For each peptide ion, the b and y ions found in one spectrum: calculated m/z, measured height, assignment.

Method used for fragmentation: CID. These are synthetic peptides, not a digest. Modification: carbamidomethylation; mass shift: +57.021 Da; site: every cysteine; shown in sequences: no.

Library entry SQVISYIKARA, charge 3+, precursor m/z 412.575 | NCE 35
(216.098, 120) "b2";
(315.166, 30) "b3";
(404.737, 30) "y7^2";
(461.279, 170) "y8^2";
(510.814, 999) "y9^2"

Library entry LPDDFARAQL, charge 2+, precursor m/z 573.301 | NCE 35
(211.144, 50) "b2";
(260.160, 20) "y2";
(326.171, 60) "b3";
(331.198, 10) "y3";
(353.206, 20) "y6^2";
(408.206, 80) "b7^2";
(441.198, 140) "b4";
(443.725, 30) "b8^2";
(468.233, 20) "y8^2";
(487.299, 110) "y4";
(507.754, 599) "b9^2";
(516.759, 999) "y9^2";
(558.336, 220) "y5";
(588.266, 40) "b5";
(659.304, 40) "b6";
(705.404, 160) "y6";
(815.405, 70) "b7";
(820.431, 150) "y7";
(886.442, 50) "b8";
(935.458, 280) "y8";
(1014.500, 40) "b9";
(1032.511, 70) "y9"

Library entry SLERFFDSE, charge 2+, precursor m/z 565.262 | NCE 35
(201.123, 290) "b2";
(235.092, 509) "y2";
(243.637, 20) "b4^2";
(317.171, 10) "b5^2";
(330.166, 30) "b3";
(350.119, 320) "y3";
(448.219, 150) "b7^2";
(465.204, 50) "y7^2";
(486.267, 569) "b4";
(491.735, 410) "b8^2";
(497.188, 330) "y4";
(521.746, 130) "y8^2";
(633.336, 370) "b5";
(644.256, 190) "y5";
(780.404, 879) "b6";
(800.357, 170) "y6";
(895.431, 999) "b7";
(929.400, 599) "y7";
(982.463, 599) "b8"

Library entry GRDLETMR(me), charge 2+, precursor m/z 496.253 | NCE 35
(189.135, 450) "y1";
(214.130, 150) "b2";
(286.145, 10) "b5^2";
(320.175, 100) "y2";
(329.157, 450) "b3";
(332.178, 20) "y5^2";
(389.692, 130) "y6^2";
(402.189, 20) "b7^2";
(421.223, 909) "y3";
(442.241, 80) "b4";
(467.742, 450) "y7^2";
(550.265, 460) "y4";
(571.283, 599) "b5";
(663.349, 859) "y5";
(672.331, 290) "b6";
(778.376, 999) "y6";
(803.372, 839) "b7"

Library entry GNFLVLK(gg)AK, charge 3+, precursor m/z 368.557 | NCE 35
(147.113, 50) "y1";
(172.072, 240) "b2";
(218.150, 150) "y2";
(230.648, 70) "y3^2";
(287.190, 509) "y4^2";
(319.140, 130) "b3";
(336.724, 949) "y5^2";
(393.266, 360) "y6^2";
(432.224, 70) "b4";
(443.761, 20) "b7^2";
(460.288, 400) "y3";
(466.800, 999) "y7^2";
(479.279, 10) "b8^2";
(523.821, 10) "y8^2";
(531.293, 100) "b5";
(573.372, 220) "y4";
(644.377, 10) "b6";
(672.440, 90) "y5"

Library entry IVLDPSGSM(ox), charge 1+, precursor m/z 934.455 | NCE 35
(310.107, 20) "y3";
(397.139, 30) "y4";
(441.271, 20) "b4";
(494.192, 999) "y5";
(538.324, 10) "b5";
(609.218, 420) "y6";
(625.356, 70) "b6";
(682.377, 100) "b7";
(722.303, 250) "y7";
(769.409, 430) "b8";
(821.371, 20) "y8"